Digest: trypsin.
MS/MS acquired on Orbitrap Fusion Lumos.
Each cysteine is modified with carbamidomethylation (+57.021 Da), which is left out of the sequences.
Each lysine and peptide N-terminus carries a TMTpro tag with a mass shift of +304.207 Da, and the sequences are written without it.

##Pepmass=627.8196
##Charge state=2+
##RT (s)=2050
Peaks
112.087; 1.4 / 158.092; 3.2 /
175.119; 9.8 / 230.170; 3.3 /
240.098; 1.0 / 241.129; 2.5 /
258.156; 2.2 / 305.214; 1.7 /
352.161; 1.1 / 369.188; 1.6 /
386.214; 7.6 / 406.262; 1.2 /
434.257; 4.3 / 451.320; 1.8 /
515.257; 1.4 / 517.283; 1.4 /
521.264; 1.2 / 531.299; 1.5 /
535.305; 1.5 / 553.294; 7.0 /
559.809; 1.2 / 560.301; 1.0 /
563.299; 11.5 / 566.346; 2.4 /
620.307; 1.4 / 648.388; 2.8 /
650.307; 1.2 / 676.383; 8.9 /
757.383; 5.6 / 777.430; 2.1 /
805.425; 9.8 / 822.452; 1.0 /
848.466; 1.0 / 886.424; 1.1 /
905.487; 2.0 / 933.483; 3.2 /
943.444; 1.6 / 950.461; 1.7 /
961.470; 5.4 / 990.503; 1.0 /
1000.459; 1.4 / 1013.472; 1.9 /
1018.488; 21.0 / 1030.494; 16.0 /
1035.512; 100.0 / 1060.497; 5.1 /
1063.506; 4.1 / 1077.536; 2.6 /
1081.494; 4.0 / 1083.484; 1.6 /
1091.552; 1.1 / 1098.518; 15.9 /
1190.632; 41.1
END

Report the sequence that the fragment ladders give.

The precursor m/z of 627.8196 at charge 2+ translates to a neutral mass of 1253.625 Da.

From the N-terminus, the b series, with one proton (1.007) as its origin:
b1 434.257: +433.250 = E with the terminal +304.21
b2 563.299: +129.042 = E
b3 676.383: +113.084 = L/I
b4 805.425: +129.042 = E
b5 933.483: +128.058 = Q
MH+ less water exceeds the last b ion by 303.14, corresponding to a gap that fits M(+15.99) + R (order open)

Result: EELEQ[gap 303.14], incomplete where a mass is shown. Read L as L or I.

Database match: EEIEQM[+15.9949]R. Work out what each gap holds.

- M[+15.9949]R: calculated 303.137, observed 303.14
The whole peptide comes to 1253.625 Da, against 1253.625 measured.

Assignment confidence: 0.95
Explained peaks:
112.087,imm. R-17
158.092,y1-17
175.119,y1
258.156,y2-64
305.214,tag ion
386.214,y3-64
406.262,a1
434.257,b1
515.257,y4-64
535.305,a2
563.299,b2
648.388,a3
676.383,b3
757.383,y6-64
777.430,a4
805.425,b4
905.487,a5
933.483,b5